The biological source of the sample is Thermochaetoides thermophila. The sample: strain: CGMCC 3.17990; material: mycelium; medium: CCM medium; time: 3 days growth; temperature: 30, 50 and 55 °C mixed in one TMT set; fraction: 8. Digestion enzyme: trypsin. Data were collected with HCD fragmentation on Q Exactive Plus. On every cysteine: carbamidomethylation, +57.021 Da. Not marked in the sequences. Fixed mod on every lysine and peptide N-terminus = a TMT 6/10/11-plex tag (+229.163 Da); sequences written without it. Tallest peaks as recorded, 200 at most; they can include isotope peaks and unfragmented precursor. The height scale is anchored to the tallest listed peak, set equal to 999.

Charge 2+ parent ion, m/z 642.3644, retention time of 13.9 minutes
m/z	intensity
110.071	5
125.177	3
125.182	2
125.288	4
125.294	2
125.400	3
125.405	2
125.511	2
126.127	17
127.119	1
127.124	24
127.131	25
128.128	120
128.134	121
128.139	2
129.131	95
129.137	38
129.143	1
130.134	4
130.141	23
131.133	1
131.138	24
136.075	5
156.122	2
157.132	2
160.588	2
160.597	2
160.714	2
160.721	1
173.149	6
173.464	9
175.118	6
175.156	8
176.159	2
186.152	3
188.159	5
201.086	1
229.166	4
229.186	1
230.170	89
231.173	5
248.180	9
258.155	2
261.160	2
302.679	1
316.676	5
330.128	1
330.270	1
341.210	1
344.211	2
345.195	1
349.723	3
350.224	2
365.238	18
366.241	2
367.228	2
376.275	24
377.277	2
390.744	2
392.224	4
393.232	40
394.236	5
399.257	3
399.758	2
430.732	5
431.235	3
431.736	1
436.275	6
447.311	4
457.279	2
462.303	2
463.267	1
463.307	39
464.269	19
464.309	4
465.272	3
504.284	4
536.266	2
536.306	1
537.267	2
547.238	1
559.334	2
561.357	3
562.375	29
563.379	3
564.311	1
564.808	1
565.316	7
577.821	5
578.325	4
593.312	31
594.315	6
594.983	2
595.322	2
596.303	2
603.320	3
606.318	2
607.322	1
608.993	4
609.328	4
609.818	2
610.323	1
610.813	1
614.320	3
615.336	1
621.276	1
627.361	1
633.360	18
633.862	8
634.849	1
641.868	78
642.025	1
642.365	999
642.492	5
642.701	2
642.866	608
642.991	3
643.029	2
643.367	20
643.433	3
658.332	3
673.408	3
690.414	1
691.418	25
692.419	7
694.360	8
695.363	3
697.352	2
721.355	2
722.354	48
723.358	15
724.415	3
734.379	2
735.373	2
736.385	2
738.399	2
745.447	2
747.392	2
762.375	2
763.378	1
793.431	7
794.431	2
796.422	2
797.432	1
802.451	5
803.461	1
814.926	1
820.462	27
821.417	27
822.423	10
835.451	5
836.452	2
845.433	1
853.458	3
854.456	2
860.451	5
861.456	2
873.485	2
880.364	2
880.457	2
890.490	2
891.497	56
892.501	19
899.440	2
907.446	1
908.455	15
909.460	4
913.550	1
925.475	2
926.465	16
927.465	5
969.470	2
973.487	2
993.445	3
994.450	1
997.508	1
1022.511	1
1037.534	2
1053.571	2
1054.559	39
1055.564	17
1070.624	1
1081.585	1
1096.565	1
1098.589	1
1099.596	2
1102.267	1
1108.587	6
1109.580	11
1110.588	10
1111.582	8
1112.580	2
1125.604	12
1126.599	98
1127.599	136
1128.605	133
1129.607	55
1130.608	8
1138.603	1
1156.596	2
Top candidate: YAEEVSK
Est. probability: 99%
Calculated mass: 1282.7175 Da; Precursor mass error: -2.5 ppm; Explained intensity: 75%; Bond coverage: 6 of 6; Species: Chaetomium thermophilum; Order not shown by the fragments: none
Labelled peaks: 642.365 = p²⁺; 642.866 = p²⁺ iso1; 128.134 = reporter; 128.128 = reporter; 129.131 = reporter; 230.170 = tag ion; 891.497 = y6; 722.354 = b4; 393.232 = b1; 463.307 = y2; 129.137 = reporter; 593.312 = b3; 562.375 = y3; 820.462 = y5; 821.417 = b5; 127.131 = reporter; 691.418 = y4; 127.124 = reporter; 376.275 = y1; 131.138 = reporter; 130.141 = reporter; 643.367 = p²⁺ iso2; 892.501 = y6 iso1; 464.269 = b2; 365.238 = a1; 633.360 = p-H2O²⁺; 126.127 = reporter; 723.358 = b4 iso1; 908.455 = b6; 822.423 = b5 iso1; 694.360 = a4; 633.862 = p-H2O²⁺ iso1; 692.419 = y4 iso1; 793.431 = a5; 565.316 = a3; 594.315 = b3 iso1; 436.275 = a2; 394.236 = b1 iso1; 231.173 = tag ion iso1; 136.075 = imm(Y); 802.451 = y5-H2O; 130.134 = reporter; 909.460 = b6 iso1; 464.309 = y2 iso1; 563.379 = y3 iso1; 673.408 = y4-H2O; 695.363 = a4 iso1; 465.272 = b2 iso1; 128.139 = reporter; 377.277 = y1 iso1; 873.485 = y6-H2O; 794.431 = a5 iso1; 880.457 = a6; 366.241 = a1 iso1; 595.322 = b3 iso2; 129.143 = reporter; 127.119 = reporter; 803.461 = y5-H2O iso1; 131.133 = reporter; 330.128 = AEE internal; 201.086 = AE internal